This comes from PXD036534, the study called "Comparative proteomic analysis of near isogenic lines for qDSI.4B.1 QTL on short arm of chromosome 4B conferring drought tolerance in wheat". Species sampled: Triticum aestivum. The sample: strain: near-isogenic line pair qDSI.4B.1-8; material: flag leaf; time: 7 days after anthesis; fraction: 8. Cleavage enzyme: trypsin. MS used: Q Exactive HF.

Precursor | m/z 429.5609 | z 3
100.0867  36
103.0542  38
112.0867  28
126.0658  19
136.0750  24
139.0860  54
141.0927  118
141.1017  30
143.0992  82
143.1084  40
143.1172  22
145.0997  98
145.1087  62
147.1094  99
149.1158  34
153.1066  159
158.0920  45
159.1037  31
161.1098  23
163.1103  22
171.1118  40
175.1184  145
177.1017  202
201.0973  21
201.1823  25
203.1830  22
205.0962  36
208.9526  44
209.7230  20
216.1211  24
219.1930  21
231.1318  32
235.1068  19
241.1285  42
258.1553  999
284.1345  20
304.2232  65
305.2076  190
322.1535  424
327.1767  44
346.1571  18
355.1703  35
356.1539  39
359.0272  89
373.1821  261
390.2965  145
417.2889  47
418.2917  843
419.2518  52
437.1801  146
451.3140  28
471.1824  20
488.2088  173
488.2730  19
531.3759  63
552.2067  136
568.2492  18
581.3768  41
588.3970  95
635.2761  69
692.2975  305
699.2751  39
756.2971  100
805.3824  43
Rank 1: [+304.2054]-IIGFDN[+0.9840]M[+15.9949]R (0.99)
Mods: an iTRAQ 8-plex tag on the N-terminus, deamidation on N6 and oxidation on M7 | Calculated monoisotopic mass: 1285.6643 Da | Precursor error: -2.7 ppm | Bond coverage: 7 of 7 | Measured neutral mass: 1285.661 Da
Explained peaks:
- 175.1184: y1
- 322.1535: y2
- 437.1801: y3
- 552.2067: y4
- 699.2751: y5
- 756.2971: y6
- 418.2917: b1
- 531.3759: b2
- 588.3970: b3
- 158.0920: y1-NH3
- 258.1553: y2-CH4SO
- 373.1821: y3-CH4SO
- 488.2088: y4-CH4SO
- 635.2761: y5-CH4SO
- 692.2975: y6-CH4SO
- 805.3824: y7-CH4SO
- 390.2965: a1
- 112.0867: Imm-R-NH3